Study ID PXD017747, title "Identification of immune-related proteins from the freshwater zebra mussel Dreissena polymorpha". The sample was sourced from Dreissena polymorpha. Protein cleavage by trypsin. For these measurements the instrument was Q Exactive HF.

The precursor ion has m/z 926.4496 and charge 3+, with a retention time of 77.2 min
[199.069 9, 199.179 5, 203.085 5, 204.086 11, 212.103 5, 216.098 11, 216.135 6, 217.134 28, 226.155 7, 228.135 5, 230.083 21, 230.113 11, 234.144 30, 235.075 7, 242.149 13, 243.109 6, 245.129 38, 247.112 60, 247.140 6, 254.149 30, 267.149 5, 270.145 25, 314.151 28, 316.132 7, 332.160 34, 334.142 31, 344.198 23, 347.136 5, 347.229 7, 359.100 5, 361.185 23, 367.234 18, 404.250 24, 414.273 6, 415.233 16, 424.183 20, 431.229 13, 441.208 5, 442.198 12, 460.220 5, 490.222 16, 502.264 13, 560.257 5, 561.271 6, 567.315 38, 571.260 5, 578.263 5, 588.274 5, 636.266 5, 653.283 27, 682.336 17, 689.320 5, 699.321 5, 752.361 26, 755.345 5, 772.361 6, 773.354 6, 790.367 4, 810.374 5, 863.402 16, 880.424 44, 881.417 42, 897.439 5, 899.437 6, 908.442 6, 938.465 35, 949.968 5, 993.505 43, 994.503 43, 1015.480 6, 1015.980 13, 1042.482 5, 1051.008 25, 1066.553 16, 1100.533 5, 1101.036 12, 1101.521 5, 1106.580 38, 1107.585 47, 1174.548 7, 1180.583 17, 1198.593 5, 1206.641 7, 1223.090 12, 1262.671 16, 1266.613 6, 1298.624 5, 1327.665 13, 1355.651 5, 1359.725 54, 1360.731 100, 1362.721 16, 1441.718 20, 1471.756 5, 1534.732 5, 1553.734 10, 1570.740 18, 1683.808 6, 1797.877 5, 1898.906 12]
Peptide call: VM[+15.9949]SPFVAMTNIENFNKGAQDYGLSK
Certainty: 0.99
Modified residues: oxidation on M2; Chemical formula: C122H189N31O39S2; Explained intensity: 38%; Bonds covered: 19 of 24; Neutral mass: 2776.327 Da; Order taken from the database: V1-M2, P4-F5, G17-Q19, S24-K25
Fragment assignments: y2 234.144, y3 347.229, y4 404.250, y5 567.315, y6 682.336, y9 938.465, y10 1066.553, y11 1180.583, y12 1327.665, y13 1441.718, y14 1570.740, y15 1683.808, y16 1797.877, y16^2 899.437, y17 1898.906, y17^2 949.968, y18^2 1015.480, y19^2 1051.008, y20^2 1100.533, b2 247.112, b3 334.142, b5 578.263, y2-18 216.135, y14-17 1553.734, y19-17^2 1042.482, b3-64 270.145, b3-18 316.132, b5-18 560.257, int SPF-18 314.151, int SPF 332.160, int PFV 344.198, int MTN 347.136, int PFVA 415.233, int SPFV 431.229, int MTNI 460.220, y18^2 isotope 1015.980, y20^2 isotope 1101.036